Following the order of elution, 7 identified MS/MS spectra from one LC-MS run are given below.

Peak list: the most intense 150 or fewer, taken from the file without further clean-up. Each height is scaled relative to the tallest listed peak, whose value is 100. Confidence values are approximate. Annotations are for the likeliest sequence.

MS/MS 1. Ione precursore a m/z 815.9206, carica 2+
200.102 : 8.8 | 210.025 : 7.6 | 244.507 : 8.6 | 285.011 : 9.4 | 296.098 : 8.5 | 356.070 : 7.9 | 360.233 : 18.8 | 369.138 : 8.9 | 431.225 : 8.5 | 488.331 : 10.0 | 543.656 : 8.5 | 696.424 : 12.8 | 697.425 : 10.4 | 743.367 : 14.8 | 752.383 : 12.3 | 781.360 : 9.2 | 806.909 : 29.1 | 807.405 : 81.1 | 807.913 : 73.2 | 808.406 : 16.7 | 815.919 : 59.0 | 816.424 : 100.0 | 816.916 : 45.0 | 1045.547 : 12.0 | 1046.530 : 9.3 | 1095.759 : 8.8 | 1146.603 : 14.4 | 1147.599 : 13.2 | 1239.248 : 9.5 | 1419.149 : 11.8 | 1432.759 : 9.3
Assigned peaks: 360.233 y3 +GRK, 488.331 y4 +K, 696.424 y6 +AH, 1045.547 y9 +YAD, 1146.603 y10 +T, 200.102 b2 +QA, 743.367 y14-NH3++, 369.138 b4-NH3, 806.909 p-H2O++, 807.405 p-NH3++, 815.919 p++, 697.425 y6 13C, 807.913 p-NH3++ 13C, 816.424 p++ 13C, 1147.599 y10 13C
Peptide candidates:
* QAGEVTYADAHKGRK: strong, 90%
Mods: none

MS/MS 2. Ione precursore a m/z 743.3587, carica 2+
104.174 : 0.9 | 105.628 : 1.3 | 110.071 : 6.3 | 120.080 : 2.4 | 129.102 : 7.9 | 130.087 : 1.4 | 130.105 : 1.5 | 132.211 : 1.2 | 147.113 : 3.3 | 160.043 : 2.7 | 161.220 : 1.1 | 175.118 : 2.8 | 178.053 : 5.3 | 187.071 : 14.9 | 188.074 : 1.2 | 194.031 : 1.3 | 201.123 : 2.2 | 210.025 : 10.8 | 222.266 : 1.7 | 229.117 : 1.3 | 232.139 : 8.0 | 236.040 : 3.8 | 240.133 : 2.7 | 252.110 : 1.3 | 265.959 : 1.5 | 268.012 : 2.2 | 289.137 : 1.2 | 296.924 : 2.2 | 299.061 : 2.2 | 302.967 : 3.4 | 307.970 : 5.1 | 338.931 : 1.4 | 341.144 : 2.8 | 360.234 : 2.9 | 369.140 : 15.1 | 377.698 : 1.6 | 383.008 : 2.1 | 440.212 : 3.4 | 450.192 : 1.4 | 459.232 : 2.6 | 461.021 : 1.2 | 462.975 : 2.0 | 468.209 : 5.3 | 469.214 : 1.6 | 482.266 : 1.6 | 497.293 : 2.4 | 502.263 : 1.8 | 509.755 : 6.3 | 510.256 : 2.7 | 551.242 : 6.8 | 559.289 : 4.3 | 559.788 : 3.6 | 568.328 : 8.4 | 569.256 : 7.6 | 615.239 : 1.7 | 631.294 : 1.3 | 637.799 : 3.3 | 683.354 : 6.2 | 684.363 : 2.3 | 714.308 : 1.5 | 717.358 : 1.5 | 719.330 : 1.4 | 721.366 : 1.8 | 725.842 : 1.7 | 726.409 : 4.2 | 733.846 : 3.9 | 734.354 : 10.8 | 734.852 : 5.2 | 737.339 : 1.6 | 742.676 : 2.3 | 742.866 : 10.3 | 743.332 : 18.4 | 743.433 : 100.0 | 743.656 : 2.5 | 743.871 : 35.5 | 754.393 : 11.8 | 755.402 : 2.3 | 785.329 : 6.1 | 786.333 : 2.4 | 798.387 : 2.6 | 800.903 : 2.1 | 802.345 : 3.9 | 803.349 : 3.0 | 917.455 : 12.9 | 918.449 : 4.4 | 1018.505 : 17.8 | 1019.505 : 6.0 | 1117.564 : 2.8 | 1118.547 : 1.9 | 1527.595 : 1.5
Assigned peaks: 175.118 y1 +R, 232.139 y2 +G, 360.234 y3 +K, 497.293 y4 +H, 568.328 y5 +A, 683.354 y6 +D, 754.393 y7 +A, 377.698 y7++, 917.455 y8 +Y, 459.232 y8++, 1018.505 y9 +T, 509.755 y9++, 1117.564 y10 +V, 559.289 y10++, 369.140 b4, 468.209 b5 +V, 569.256 b6 +T, 450.192 b5-H2O, 551.242 b6-H2O, 714.308 b7-H2O, 341.144 a4, 440.212 a5, 734.354 p-H2O++, 187.071 int(GE), 201.123 int(VT), 229.117 int(EV), 110.071 imm. H, 188.074 int(GE) 13C, 469.214 b5 13C, 510.256 y9++ 13C, 559.788 y10++ 13C, 684.363 y6 13C, 734.852 p-H2O++ 13C, 755.402 y7 13C, 1019.505 y9 13C
Peptide candidates:
* (pyro)-QAGEVTYADAHKGR: very strong, 99%
Mods: cyclisation to pyroglutamate on the N-terminus

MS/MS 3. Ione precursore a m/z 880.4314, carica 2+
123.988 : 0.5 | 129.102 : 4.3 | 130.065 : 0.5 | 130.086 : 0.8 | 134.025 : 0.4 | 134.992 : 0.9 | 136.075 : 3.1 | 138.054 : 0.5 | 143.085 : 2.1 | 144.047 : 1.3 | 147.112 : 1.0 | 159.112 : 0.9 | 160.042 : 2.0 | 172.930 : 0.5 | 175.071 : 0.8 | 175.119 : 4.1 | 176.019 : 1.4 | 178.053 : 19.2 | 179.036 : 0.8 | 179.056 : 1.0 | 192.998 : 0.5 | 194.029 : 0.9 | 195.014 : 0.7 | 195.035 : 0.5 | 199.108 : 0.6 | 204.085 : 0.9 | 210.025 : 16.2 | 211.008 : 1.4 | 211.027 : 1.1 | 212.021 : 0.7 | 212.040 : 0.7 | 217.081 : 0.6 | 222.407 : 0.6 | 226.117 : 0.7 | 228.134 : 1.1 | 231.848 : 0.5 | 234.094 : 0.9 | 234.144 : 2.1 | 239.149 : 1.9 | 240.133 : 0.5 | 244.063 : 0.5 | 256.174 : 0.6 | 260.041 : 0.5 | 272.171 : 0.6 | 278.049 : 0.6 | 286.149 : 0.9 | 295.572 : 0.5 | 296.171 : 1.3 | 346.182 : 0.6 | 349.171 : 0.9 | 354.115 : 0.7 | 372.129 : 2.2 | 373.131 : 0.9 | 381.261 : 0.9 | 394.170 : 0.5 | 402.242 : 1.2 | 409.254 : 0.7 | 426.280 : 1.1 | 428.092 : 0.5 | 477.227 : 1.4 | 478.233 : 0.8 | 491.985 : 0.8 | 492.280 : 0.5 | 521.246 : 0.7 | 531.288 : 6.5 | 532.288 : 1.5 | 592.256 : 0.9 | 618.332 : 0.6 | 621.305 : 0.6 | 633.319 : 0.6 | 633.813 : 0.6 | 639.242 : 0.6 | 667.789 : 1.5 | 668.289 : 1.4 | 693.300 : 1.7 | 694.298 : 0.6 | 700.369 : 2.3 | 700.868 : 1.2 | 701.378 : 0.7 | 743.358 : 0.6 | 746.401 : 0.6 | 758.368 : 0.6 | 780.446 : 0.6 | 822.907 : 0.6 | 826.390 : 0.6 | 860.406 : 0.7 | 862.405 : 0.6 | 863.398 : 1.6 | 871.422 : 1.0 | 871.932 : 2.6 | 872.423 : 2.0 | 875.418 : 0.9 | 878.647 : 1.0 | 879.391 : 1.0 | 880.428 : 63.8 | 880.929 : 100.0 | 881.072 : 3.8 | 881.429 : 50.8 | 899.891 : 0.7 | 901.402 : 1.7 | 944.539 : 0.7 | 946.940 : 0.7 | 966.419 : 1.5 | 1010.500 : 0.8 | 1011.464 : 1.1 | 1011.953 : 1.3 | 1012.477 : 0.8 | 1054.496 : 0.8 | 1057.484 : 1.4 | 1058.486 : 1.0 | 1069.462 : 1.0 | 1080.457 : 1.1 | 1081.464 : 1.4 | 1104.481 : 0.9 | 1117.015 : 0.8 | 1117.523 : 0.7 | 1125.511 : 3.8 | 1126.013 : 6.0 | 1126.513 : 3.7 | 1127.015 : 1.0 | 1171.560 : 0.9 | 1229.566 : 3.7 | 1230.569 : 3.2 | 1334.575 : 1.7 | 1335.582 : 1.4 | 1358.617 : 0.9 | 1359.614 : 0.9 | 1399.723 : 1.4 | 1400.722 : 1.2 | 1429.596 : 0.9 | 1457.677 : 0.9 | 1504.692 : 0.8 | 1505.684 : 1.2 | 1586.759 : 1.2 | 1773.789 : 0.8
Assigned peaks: 175.119 y1 +R, 402.242 y3 +VQ, 531.288 y4 +E, 1334.575 y11, 667.789 y11++, 1504.692 y13 +GL, 256.174 b2 +VR, 426.280 b4 +GL, 1229.566 b11, 1358.617 b12 +E, 1457.677 b13 +V, 286.149 y2-NH3, 239.149 b2-NH3, 296.171 b3-NH3, 409.254 b4-NH3, 871.422 p-H2O++, 880.428 p++, 532.288 y4 13C, 668.289 y11++ 13C, 880.929 p++ 13C, 881.429 p++ 13C2, 1230.569 b11 13C, 1335.582 y11 13C, 1359.614 b12 13C, 1505.684 y13 13C
Peptide candidates:
* VRGLPWSC(cam)SADEVQR: strong, 90%
Mods: carbamidomethylation on C8

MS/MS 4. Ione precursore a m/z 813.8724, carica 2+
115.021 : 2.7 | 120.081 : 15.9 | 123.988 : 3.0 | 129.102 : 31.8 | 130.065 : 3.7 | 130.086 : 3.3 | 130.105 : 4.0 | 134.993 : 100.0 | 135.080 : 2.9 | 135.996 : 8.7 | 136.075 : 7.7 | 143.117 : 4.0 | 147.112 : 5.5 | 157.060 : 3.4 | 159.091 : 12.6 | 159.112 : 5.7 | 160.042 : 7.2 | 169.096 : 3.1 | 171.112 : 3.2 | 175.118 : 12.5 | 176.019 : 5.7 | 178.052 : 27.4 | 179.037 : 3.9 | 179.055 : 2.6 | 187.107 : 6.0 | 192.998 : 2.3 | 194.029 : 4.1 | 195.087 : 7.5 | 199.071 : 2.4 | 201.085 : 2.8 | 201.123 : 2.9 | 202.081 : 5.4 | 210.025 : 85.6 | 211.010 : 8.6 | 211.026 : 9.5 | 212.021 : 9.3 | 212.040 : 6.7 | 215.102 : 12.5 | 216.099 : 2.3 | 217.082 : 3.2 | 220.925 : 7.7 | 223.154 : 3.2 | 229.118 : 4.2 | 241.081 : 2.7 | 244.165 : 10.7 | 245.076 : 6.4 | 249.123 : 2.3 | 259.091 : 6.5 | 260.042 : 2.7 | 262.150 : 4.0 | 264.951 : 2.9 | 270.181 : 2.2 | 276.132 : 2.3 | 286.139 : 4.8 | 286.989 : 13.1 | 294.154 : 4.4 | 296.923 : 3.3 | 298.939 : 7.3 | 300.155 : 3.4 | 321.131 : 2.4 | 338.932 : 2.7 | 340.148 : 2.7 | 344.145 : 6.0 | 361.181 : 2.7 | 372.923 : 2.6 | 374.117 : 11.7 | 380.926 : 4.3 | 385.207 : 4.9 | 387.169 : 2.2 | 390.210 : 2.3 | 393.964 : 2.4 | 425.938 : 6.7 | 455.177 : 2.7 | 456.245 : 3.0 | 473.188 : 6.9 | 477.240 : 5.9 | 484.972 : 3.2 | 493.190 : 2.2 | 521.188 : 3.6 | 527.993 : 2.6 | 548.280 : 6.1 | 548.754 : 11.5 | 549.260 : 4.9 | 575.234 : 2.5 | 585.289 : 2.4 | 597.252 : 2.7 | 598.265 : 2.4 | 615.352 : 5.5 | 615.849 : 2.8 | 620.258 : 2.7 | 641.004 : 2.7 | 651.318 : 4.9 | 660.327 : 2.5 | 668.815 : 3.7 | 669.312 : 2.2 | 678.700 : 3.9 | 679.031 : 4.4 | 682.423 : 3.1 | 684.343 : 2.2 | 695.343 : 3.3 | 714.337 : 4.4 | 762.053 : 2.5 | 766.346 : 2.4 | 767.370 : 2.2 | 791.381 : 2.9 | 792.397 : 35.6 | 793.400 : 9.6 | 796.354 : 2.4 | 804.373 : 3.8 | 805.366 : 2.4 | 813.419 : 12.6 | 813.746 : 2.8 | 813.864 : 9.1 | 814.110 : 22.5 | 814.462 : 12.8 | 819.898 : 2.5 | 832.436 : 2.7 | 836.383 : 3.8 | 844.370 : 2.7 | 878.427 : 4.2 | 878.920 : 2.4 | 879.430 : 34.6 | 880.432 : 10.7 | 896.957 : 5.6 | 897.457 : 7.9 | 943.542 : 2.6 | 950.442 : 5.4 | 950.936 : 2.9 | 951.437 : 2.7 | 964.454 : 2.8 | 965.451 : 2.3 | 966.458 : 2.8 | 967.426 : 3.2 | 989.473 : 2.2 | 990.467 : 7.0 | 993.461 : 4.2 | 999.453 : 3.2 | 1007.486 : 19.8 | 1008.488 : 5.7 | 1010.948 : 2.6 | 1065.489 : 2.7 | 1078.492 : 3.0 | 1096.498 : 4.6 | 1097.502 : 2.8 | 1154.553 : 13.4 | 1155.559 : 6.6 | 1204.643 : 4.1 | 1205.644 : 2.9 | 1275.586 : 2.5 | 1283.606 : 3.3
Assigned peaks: 175.118 y1 +R, 262.150 y2 +S, 390.210 y3 +Q, 477.240 y4 +S, 548.280 y5 +A, 695.343 y6 +F, 792.397 y7 +P, 879.430 y8 +S, 1007.486 y9 +Q, 1154.553 y10 +F, 1283.606 y11 +E, 215.102 b2 +VD, 344.145 b3 +E, 473.188 b4 +E, 620.258 b5 +F, 989.473 y9-H2O, 990.467 y9-NH3, 455.177 b4-H2O, 187.107 a2, 805.366 p-NH3++, 374.117 int(DEE), 521.188 int(DEEF), 120.081 imm. F, 793.400 y7 13C, 880.432 y8 13C, 1008.488 y9 13C, 1155.559 y10 13C
Peptide candidates:
* VDEEFQSPFASQSR: very strong, 99%
Mods: none

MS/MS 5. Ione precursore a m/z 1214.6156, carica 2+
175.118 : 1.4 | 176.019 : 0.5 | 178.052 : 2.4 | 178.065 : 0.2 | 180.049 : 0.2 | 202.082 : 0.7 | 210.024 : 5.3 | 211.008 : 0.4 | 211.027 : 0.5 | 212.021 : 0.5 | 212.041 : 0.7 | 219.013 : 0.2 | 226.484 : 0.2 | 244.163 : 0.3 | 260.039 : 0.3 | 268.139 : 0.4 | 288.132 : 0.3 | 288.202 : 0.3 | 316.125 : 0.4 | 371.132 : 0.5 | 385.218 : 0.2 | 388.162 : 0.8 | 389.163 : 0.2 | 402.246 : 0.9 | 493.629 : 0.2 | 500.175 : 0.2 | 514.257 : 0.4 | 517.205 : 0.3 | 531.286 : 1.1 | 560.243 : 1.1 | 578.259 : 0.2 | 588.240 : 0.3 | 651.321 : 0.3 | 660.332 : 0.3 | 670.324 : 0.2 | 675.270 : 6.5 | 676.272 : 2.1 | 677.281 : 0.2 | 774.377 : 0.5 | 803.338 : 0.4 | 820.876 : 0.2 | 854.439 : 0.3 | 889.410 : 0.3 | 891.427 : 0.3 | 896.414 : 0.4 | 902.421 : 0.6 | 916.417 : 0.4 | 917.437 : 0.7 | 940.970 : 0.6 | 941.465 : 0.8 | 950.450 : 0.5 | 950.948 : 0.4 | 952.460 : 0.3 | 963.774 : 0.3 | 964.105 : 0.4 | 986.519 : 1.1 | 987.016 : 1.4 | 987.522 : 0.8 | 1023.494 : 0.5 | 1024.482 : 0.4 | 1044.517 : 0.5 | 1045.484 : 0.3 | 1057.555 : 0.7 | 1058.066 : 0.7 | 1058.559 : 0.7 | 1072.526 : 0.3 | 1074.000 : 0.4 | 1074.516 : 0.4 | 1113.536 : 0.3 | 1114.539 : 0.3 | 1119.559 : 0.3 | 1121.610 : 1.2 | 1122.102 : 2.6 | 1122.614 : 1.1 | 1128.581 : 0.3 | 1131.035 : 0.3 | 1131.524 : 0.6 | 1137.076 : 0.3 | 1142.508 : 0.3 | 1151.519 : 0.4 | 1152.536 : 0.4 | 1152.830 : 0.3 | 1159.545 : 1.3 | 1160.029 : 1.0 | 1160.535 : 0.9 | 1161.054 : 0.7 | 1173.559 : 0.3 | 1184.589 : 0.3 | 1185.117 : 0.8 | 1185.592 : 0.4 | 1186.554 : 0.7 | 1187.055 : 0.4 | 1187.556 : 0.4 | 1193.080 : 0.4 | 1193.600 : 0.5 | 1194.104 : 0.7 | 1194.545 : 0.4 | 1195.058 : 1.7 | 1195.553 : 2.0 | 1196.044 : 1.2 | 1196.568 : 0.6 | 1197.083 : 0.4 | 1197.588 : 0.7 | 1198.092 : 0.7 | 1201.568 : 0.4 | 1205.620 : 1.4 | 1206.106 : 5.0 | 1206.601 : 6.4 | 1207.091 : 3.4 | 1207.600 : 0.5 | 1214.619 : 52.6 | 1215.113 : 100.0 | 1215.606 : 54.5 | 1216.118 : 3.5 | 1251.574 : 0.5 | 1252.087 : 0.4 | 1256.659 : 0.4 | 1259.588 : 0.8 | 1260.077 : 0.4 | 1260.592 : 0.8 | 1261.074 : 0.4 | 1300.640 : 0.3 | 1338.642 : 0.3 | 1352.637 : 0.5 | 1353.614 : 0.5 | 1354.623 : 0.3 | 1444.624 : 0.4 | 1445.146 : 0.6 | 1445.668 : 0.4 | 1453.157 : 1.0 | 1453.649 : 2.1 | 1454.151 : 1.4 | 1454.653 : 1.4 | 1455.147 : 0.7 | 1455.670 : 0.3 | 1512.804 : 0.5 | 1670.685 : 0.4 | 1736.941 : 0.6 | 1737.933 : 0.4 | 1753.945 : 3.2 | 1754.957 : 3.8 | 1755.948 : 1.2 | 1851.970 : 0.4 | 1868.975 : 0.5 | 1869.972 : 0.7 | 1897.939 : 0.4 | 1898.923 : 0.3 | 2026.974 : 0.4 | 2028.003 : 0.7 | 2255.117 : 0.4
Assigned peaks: 175.118 y1 +R, 288.202 y2 +L, 402.246 y3 +N, 531.286 y4 +E, 660.332 y5 +E, 774.377 y6 +N, 1128.581 y9 +QLL, 1256.659 y10 +Q, 1512.804 y12 +KQ, 1753.945 y14 +QL, 1868.975 y15 +D, 268.139 b2 +(pyro)-QR, 560.243 b4 +YE, 675.270 b5 +D, 803.338 b6 +Q, 916.417 b7 +L, 1044.517 b8 +K, 1300.640 b10 +QQ, 1897.939 b15, 2026.974 b16 +E, 385.218 y3-NH3, 514.257 y4-NH3, 1736.941 y14-NH3, 1851.970 y15-NH3, 1072.526 y17-NH3++, 940.970 b15-NH3++, 1205.620 p-H2O++, 1206.106 p-NH3++, 1214.619 p++, 676.272 b5 13C, 677.281 b5 13C2, 941.465 b15-NH3++ 13C, 1206.601 p-NH3++ 13C, 1215.113 p++ 13C, 1215.606 p++ 13C2, 1737.933 y14-NH3 13C, 1754.957 y14 13C, 1755.948 y14 13C2, 1869.972 y15 13C
Peptide candidates:
* (pyro)-QRYEDQLKQQQLLNEENLR: very strong, 99%
Mods: cyclisation to pyroglutamate on the N-terminus

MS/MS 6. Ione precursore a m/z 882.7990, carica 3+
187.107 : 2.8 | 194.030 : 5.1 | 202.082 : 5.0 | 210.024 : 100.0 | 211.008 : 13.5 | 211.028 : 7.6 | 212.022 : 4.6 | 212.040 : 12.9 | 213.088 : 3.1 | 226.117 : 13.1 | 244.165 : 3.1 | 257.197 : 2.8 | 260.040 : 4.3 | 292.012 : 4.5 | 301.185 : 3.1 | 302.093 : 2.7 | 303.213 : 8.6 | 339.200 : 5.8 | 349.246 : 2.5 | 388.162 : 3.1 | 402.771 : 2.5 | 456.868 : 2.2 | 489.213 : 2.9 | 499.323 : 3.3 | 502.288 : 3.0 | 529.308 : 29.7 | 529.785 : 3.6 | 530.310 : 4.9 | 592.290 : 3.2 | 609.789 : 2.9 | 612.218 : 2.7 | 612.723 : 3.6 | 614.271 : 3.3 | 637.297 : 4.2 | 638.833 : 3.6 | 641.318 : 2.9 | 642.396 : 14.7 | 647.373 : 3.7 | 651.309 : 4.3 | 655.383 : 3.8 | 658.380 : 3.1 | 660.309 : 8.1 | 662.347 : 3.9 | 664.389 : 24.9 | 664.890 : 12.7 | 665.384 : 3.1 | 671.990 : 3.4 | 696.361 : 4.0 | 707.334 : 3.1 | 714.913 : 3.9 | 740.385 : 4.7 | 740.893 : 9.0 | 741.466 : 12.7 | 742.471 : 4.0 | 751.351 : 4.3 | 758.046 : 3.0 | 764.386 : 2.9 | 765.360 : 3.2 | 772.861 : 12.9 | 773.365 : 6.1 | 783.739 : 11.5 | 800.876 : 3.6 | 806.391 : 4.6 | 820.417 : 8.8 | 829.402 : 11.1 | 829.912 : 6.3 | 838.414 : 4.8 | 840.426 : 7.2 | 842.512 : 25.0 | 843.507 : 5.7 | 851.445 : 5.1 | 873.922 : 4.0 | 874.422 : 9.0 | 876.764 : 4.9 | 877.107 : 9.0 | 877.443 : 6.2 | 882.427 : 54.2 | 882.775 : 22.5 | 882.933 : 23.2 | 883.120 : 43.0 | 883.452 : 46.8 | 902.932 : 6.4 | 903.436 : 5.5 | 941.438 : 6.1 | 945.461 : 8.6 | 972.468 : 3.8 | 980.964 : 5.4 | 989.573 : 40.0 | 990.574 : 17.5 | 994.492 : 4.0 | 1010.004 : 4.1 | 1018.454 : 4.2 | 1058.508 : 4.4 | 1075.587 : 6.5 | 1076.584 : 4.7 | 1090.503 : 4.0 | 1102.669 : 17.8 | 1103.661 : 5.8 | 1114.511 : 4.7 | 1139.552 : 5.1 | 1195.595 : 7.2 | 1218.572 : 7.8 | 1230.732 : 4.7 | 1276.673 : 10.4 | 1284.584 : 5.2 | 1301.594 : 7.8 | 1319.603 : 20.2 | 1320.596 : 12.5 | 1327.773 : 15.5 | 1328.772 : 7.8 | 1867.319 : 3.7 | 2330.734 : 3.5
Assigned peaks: 303.213 y2 +KR, 529.308 y4 +PE, 642.396 y5 +L, 741.466 y6 +V, 842.512 y7 +T, 989.573 y8 +F, 1102.669 y9 +L, 1230.732 y10 +Q, 1327.773 y11 +P, 664.389 y11++, 714.913 y12++ +T, 851.445 y15++ +GSE, 1010.004 y18++ +AMD, 1195.595 y21++ +IEE, 257.197 b2 +KK, 499.323 b4 +IE, 945.461 b8, 1218.572 b11 +GSE, 609.789 b11++, 1319.603 b12 +T, 660.309 b12++, 772.861 b14++ +PQ, 829.402 b15++ +L, 902.932 b16++ +F, 655.383 y11-H2O++, 1301.594 b12-H2O, 651.309 b12-H2O++, 820.417 b15-H2O++, 994.492 b18-NH3++, 877.107 p-NH3+++, 226.117 int(PQ), 339.200 int(PQL), 530.310 y4 13C, 664.890 y11++ 13C, 742.471 y6 13C, 773.365 b14++ 13C, 877.443 p-NH3+++ 13C, 903.436 b16++ 13C, 990.574 y8 13C, 1320.596 b12 13C, 1328.772 y11 13C
Peptide candidates:
* KKIEEAMDGSETPQLFTVLPEKR: very strong, 99%
Mods: none

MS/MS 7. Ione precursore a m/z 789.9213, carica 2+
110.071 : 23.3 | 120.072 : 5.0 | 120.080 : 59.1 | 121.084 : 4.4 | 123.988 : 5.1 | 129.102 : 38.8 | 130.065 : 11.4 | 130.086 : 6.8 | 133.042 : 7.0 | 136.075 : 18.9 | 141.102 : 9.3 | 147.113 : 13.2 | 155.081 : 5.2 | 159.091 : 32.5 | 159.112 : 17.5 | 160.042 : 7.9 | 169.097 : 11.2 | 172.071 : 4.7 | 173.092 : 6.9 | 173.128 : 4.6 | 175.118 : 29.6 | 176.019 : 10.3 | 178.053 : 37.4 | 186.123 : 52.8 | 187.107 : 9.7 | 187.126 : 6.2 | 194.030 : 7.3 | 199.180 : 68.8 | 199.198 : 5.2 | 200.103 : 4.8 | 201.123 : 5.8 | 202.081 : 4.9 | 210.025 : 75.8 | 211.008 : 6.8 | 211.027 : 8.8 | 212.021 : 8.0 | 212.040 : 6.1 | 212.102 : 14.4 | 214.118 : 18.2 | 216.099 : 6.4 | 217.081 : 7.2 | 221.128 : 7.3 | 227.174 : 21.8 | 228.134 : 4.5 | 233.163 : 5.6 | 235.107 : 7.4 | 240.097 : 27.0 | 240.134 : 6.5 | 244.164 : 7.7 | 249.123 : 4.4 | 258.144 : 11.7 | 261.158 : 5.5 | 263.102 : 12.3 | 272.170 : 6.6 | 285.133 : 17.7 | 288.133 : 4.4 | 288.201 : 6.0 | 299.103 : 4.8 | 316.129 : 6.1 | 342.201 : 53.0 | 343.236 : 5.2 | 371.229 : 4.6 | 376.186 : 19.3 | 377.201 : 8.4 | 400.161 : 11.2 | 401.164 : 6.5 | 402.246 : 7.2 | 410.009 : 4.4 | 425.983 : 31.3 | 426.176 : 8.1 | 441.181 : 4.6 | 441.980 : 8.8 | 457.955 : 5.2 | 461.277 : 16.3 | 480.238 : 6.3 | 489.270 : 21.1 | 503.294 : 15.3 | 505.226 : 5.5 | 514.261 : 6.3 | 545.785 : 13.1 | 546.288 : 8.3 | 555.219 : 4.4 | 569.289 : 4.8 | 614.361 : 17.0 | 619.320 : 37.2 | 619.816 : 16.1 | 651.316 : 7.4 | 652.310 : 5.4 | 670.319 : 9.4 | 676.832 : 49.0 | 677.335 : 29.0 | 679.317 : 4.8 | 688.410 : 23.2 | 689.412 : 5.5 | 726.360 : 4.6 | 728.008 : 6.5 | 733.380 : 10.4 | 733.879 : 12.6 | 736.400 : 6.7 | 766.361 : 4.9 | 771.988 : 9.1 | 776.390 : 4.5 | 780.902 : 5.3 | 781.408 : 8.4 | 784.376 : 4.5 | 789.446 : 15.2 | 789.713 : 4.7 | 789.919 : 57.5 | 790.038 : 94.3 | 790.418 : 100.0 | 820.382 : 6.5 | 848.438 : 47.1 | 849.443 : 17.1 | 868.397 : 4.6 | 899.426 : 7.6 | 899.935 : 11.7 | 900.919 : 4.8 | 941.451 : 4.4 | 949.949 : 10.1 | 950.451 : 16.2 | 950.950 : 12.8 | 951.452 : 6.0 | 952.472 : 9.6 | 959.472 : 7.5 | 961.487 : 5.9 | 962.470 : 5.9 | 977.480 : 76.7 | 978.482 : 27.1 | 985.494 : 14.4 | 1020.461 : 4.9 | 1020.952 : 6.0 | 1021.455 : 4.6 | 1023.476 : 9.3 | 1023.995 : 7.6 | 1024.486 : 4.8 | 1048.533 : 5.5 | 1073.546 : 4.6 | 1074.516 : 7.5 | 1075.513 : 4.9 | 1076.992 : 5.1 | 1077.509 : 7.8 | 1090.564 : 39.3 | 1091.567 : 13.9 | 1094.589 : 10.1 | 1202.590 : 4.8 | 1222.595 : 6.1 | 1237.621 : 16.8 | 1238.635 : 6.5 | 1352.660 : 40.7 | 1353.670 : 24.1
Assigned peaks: 175.118 y1 +R, 288.201 y2 +L, 402.246 y3 +N, 503.294 y4 +T, 688.410 y6 +GK, 848.438 y7 +C(cam), 977.480 y8 +E, 1090.564 y9 +L, 545.785 y9++, 1237.621 y10 +F, 619.320 y10++, 1352.660 y11 +D, 676.832 y11++, 733.380 y12++ +I, 227.174 b2 +LI, 342.201 b3 +D, 489.270 b4 +F, 614.361 y5-NH3, 959.472 y8-H2O, 480.238 y8-H2O++, 1073.546 y9-NH3, 199.180 a2, 461.277 a4, 781.408 p-NH3++, 789.919 p++, 186.123 int(GK), 216.099 int(TN), 228.134 int(NL), 233.163 int(FL-CO), 235.107 int(DF-CO), 261.158 int(FL), 263.102 int(DF), 376.186 int(IDF), 505.226 int(DFLE), 120.080 imm. F, 133.042 imm. C(cam), 121.084 imm. F 13C, 187.126 int(GK) 13C, 546.288 y9++ 13C, 677.335 y11++ 13C, 689.412 y6 13C, 733.879 y12++ 13C, 790.418 p++ 13C, 849.443 y7 13C, 978.482 y8 13C, 1091.567 y9 13C, 1353.670 y11 13C
Peptide candidates:
* LIDFLEC(cam)GKTNLR: very strong, 99%
Mods: carbamidomethylation on C7

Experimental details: The study covers Homo sapiens and Mus musculus. The digestion used trypsin. Tandem mass spectra were obtained on Q Exactive.